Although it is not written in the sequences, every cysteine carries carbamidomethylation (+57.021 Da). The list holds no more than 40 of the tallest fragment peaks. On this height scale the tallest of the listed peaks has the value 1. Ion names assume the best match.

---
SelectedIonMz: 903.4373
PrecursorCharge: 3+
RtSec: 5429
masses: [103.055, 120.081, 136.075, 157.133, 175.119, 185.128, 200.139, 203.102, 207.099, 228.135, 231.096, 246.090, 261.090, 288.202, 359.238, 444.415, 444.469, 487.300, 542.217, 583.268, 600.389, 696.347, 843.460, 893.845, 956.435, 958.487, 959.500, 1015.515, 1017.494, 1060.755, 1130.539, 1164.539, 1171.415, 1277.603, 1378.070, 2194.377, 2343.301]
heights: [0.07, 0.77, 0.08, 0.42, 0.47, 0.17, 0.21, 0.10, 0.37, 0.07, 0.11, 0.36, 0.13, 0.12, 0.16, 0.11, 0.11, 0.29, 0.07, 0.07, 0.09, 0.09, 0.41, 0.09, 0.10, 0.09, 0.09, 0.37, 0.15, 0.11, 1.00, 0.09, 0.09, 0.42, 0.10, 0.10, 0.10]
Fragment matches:
* 175.119 = y1+ +R
* 288.202 = y2+ +L
* 359.238 = y3+ +A
* 487.300 = y4+ +Q
* 600.389 = y5+ +I
* 843.460 = y7+ +EN
* 958.487 = y8+ +D
* 1015.515 = y9+ +G
* 1130.539 = y10+ +D
* 1277.603 = y11+ +F
* 185.128 = b2+ +AL
* 583.268 = b6-H2O+
* 696.347 = b7-H2O+
* 956.435 = b9-H2O+
* 157.133 = a2+
* 200.139 = int. NL-CO
* 203.102 = int. TE-CO
* 228.135 = int. NL
* 231.096 = int. TE
* 246.090 = int. MN
* 261.090 = int. ME
* 120.081 = imm F
Top candidate: ALTEEGIMEVMNLFDGDENIQALR
Confidence in the match: fairly high, 90%
Alternative assignments: n/a
Modifications: none; Chemical formula: C115H186N30O41S2; Bonds covered: 11 of 23; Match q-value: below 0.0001

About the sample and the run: The sample: material: cell pellet. Enzyme used for proteolysis: trypsin. Mass spectrometer used: Q Exactive.